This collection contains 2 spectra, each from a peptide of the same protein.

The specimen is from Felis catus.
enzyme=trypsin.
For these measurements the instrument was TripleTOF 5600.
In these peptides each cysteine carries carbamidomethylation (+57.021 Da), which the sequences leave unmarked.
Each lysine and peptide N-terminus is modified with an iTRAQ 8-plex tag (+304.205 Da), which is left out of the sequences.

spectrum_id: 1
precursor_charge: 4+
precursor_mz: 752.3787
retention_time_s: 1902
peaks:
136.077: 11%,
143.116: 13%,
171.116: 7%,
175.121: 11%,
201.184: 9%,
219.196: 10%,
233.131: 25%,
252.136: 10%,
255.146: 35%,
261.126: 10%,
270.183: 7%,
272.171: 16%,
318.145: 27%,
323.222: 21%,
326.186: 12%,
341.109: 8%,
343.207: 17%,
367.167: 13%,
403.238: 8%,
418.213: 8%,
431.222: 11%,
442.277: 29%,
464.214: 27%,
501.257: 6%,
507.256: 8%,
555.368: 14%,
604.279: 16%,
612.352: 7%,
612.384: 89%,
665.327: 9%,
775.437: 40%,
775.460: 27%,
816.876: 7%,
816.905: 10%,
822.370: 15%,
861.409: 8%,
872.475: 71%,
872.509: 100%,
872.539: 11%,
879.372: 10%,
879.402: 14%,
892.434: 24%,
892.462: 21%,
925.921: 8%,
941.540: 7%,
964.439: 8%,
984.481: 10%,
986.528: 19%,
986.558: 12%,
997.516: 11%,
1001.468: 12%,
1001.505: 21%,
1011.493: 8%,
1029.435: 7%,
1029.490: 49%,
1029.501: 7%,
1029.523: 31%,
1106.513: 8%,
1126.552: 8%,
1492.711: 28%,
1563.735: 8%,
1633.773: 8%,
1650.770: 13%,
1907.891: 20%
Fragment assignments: [(872.51, "y8+"), (612.38, "y6+"), (775.44, "y7+"), (255.15, "y2-NH3+"), (442.28, "y4+"), (1492.71, "b14+"), (464.21, "internal PPGPD"), (318.15, "internal PYG"), (892.43, "b8+"), (1001.51, "a9+"), (892.46, "y18++"), (1907.89, "b19+"), (986.53, "y9+"), (343.21, "y3+"), (272.17, "y2+"), (555.37, "y5+"), (1650.77, "b16+"), (326.19, "y3-NH3+"), (136.08, "immonium Y"), (175.12, "y1+"), (252.14, "internal PPG"), (861.41, "b17++"), (1011.49, "b9-H2O+"), (1633.77, "b16-NH3+"), (1126.55, "b10+"), (1563.74, "b15+"), (925.92, "b18++"), (1029.50, "b9+"), (816.88, "b16-H2O++"), (270.18, "internal GLV")]
Peptide: TGGGGSGNHPPGPDASAEGLNPYGLVAPR
Assignment confidence: near certain

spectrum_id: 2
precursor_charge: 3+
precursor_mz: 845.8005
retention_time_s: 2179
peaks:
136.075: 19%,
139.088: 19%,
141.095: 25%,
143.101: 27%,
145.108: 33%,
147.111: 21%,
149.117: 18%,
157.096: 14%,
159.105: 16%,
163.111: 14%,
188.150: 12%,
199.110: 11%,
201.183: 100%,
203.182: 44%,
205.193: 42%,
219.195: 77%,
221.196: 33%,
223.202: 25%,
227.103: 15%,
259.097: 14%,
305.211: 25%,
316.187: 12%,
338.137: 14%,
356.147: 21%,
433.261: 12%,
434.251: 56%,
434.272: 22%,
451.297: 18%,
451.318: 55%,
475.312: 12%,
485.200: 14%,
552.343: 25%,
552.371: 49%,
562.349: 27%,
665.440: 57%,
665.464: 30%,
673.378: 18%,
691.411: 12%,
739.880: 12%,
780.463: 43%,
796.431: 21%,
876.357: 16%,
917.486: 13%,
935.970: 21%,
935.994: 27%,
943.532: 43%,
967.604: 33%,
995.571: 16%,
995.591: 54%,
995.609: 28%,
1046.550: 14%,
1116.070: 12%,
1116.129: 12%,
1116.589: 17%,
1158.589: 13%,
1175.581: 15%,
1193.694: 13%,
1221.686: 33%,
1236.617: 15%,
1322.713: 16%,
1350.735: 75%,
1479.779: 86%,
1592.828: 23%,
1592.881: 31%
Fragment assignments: [(1479.78, "b7+"), (1350.74, "b6+"), (665.44, "y3+"), (434.25, "b1+"), (451.32, "y1+"), (995.59, "b3+"), (552.37, "y2+"), (943.53, "y5+"), (780.46, "y4+"), (967.60, "a3+"), (1221.69, "b5+"), (1592.88, "b8+"), (305.21, "tag ion"), (935.97, "b10++"), (136.08, "immonium Y"), (1193.69, "a5+")]
Peptide: EKEPEEELYDLTK
Assignment confidence: near certain

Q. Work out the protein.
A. PH domain-containing protein (FERMT3, A0ABI8AMF2).

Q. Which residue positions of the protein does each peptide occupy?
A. EKEPEEELYDLTK (154-166), TGGGGSGNHPPGPDASAEGLNPYGLVAPR (482-510).

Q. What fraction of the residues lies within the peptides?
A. Together they cover 42 out of 667 residues (6%).